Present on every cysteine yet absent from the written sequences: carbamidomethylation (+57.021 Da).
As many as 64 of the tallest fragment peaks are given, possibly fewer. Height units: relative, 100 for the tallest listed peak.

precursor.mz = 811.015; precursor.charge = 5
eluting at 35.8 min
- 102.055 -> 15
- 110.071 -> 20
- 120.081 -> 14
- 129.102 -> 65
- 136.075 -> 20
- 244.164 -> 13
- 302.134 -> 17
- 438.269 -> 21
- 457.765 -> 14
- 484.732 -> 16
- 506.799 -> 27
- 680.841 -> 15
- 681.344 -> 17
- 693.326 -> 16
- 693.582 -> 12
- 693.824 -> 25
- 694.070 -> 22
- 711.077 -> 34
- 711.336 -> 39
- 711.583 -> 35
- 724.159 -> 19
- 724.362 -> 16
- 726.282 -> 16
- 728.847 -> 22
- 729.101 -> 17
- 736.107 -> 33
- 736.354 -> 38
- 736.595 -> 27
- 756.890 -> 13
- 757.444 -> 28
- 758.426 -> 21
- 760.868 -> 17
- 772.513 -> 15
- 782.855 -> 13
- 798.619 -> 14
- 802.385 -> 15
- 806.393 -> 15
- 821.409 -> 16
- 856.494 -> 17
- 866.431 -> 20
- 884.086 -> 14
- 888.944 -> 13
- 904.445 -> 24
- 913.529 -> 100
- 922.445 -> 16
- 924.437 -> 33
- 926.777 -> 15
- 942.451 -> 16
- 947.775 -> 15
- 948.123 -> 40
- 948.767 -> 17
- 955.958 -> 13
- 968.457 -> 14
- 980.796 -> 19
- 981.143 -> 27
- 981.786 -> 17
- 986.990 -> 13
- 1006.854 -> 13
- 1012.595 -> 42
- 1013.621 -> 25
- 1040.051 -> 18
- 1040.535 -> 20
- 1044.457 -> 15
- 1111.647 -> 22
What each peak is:
mz,ion
102.055,Imm-E
110.071,Imm-H
129.102,y1-H2O
136.075,Imm-Y
244.164,y2
438.269,y4
506.799,y9^2
757.444,y6
758.426,y14-H2O^2
806.393,b13-H2O^2
856.494,y7
913.529,y8
922.445,b15^2
947.775,b23^3
980.796,b24^3
986.990,b16^2
1012.595,y9
1040.051,y18^2
1111.647,y10
Potential peptides:
1. KMQQENM[+15.9949]KPQEQLTLEPYERDHAVVVGVYRPPPK | 0.60
2. KM[+15.9949]QQENMKPQEQLTLEPYERDHAVVVGVYRPPPK | 0.30
Protein match: rRNA 2'-O-methyltransferase fibrillarin (FBL, P22087)
Observed mass: 4050.039 Da

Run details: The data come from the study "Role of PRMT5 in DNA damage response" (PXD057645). The sample is from Homo sapiens. The enzyme used for digestion was trypsin. Mass spectrometer: Orbitrap Exploris 240. Fragmentation method: HCD.